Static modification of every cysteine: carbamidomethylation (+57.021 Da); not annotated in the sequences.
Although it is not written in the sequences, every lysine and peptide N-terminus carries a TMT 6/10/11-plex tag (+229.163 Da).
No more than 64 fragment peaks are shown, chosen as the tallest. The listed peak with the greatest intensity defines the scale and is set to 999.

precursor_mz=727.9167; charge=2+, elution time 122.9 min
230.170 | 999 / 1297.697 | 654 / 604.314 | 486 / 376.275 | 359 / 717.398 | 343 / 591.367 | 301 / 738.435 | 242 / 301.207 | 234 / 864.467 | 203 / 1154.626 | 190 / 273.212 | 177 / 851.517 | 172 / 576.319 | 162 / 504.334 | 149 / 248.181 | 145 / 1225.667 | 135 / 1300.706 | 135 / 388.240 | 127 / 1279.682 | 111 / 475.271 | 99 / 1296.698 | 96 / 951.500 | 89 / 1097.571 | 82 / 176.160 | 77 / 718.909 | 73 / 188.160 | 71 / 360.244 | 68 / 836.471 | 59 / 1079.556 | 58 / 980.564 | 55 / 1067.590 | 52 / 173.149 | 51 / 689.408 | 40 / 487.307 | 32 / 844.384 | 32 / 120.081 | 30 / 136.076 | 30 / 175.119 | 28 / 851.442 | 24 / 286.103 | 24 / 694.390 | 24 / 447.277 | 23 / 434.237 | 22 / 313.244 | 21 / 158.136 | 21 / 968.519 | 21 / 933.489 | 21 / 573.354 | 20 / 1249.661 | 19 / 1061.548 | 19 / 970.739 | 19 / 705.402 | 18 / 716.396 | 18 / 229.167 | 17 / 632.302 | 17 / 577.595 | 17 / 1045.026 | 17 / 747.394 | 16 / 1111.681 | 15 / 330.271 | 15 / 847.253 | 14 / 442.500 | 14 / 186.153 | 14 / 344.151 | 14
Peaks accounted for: y1 +K = 376.275, y2 +Q = 504.334, y3 +S = 591.367, y4 +F = 738.435, y5 +L = 851.517, y6 +E = 980.564, y7 +S = 1067.590, y8 +S = 1154.626, b1 +A = 301.207, b2 +S = 388.240, b3 +S = 475.271, b4 +E = 604.314, b5 +L = 717.398, b6 +F = 864.467, b7 +S = 951.500, b8 +Q = 1079.556, y2-NH3 = 487.307, y3-H2O = 573.354, b7-H2O = 933.489, b8-H2O = 1061.548, a1 = 273.212, a2 = 360.244, a3 = 447.277, a4 = 576.319, a5 = 689.408, a6 = 836.471, precursor-H2O 2+ = 718.909, Imm-F = 120.081, intact tag = 230.170
Matches: {"ASSELFSQK": "99%"}
Modifications: only the fixed ones | Elemental formula: C59[13C]8H109N13[15N]2O20 | Theoretical neutral mass: 1453.8182 Da | Matched intensity: 70% | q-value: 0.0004 | Protein match: Hydroxymethylglutaryl-CoA synthase, cytoplasmic (HMGCS1, Q01581) | Location: 322-330 | Protein's organism: Homo sapiens | Precursor neutral mass: 1453.819 Da

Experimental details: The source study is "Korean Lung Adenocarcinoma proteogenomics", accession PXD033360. Taxon: Homo sapiens. Conditions of this sample: material: lung tissue; clinical group: never-smoker lung adenocarcinoma without EGFR or ALK alteration; extract: tryptic peptides, high-pH reversed-phase fraction, global proteome; fraction: 2. Proteins were cut into peptides with trypsin. Peptides were fragmented with HCD and the spectra were recorded on Q Exactive.